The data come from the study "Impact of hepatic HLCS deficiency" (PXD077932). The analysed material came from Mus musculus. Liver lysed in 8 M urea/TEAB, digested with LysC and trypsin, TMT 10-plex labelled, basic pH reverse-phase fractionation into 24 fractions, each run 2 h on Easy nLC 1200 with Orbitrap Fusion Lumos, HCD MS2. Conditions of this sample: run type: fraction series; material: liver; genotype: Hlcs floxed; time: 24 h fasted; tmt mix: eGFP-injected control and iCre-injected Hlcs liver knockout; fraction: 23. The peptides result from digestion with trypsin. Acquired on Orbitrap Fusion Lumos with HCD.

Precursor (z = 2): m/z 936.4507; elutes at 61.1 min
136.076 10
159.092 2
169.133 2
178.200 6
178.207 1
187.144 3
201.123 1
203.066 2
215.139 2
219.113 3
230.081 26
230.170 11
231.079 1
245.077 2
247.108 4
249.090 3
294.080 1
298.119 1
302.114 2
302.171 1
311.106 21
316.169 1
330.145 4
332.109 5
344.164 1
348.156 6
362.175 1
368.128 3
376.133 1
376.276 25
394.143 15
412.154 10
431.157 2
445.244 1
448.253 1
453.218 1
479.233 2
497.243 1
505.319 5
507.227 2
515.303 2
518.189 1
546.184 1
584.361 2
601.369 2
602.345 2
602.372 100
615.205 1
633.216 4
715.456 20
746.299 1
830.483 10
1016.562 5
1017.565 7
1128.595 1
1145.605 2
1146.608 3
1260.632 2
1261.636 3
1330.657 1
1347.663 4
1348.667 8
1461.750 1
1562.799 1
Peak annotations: 376.28 y1 +K(+229.16); 505.32 y2 +E; 602.37 y3 +P; 715.46 y4 +I; 830.48 y5 +D; 1016.56 y6 +W; 1145.61 y7 +E; 1260.63 y8 +D; 1347.66 y9 +S; 311.11 b2 +YM(+15.99); 412.15 b3 +T; 584.36 y3-H2O; 247.11 b2-CH4SO; 348.16 b3-CH4SO; 394.14 b3-H2O; 507.23 b4-H2O; 187.14 int(TI-CO); 201.12 int(IS); 203.07 int(SD); 215.14 int(TI); 231.08 int(M(+15.99)T-H2O); 245.08 int(DE); 249.09 int(M(+15.99)T); 302.11 int(WD); 302.17 int(TIS); 332.11 int(SDE); 344.16 int(M(+15.99)TI-H2O); 362.18 int(M(+15.99)TI); 431.16 int(DEW); 518.19 int(SDEW); 546.18 int(DEWD); 136.08 imm. Y; 159.09 imm. W; 230.17 whole tag
Suggested sequence: YM(+15.99)TISDEWDIPEK(+229.16) (prob. 0.99)
Monoisotopic mass: 1870.8862 Da
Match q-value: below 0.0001
Species: Mus musculus